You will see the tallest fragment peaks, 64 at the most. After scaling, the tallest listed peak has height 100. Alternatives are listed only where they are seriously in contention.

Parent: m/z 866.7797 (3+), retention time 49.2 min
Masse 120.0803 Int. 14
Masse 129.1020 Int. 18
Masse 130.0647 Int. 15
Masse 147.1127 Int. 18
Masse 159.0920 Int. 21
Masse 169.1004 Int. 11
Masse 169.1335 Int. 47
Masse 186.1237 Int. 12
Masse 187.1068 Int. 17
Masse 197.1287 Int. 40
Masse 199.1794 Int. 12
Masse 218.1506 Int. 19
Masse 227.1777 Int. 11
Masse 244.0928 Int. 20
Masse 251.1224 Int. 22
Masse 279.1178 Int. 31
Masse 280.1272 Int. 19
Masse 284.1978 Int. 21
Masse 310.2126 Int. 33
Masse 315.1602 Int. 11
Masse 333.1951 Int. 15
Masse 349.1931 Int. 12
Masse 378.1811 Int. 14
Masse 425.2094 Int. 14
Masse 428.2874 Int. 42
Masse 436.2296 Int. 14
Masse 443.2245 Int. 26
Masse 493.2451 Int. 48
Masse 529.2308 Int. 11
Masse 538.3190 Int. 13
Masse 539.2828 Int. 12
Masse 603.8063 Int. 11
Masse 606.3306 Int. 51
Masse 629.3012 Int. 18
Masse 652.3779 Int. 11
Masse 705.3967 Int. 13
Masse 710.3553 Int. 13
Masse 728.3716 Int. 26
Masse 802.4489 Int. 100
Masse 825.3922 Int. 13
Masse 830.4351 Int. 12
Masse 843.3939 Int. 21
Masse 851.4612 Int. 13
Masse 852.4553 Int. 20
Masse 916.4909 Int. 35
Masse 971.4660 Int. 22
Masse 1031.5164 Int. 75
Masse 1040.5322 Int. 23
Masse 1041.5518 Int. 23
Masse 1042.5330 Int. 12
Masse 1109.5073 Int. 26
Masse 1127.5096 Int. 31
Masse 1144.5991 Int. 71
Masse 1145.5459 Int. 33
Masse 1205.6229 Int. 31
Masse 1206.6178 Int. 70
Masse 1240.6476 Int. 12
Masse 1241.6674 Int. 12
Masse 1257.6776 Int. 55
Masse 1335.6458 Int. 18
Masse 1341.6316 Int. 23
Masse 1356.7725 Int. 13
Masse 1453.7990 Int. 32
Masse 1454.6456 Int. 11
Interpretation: EK(cam)QWVDQSSPVLLDNPVLGSMAK
Assignment confidence: highly likely
Precursor mass error: +0.5 ppm; Intensity explained: 62%; Protein: Estradiol 17 beta-dehydrogenase 5 (Akr1c6, P70694); Protein positions: 224-246; Taxon: Mus musculus; Precursor neutral mass: 2597.317 Da
Fragment matches:
129.10  y1-H2O
147.11  y1
159.09  immonium W
169.13  internal PV-CO
197.13  internal PV
218.15  y2
244.09  internal DQ
310.21  internal PVL
315.16  b2
349.19  y3
425.21  b3-H2O
436.23  y4
443.22  b3
493.25  y5
538.32  internal PVLLD
606.33  y6
629.30  b4
705.40  y7
710.36  b5-H2O
728.37  b5
802.45  y8
825.39  b6-H2O
843.39  b6
916.49  y9
971.47  b7
1031.52  y10
1127.51  b9-H2O
1144.60  y11
1240.65  y12-NH3
1257.68  y12
1341.63  b11
1356.77  y13
1453.80  y14

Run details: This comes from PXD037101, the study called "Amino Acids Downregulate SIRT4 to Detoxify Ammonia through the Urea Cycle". Sampled organism(s): Mus musculus. Conditions of this sample: material: liver; extract: carbamyl-lysine peptide immunoenrichment. Proteins were cut into peptides with trypsin. Instrument and fragmentation method: Orbitrap Fusion Lumos, HCD.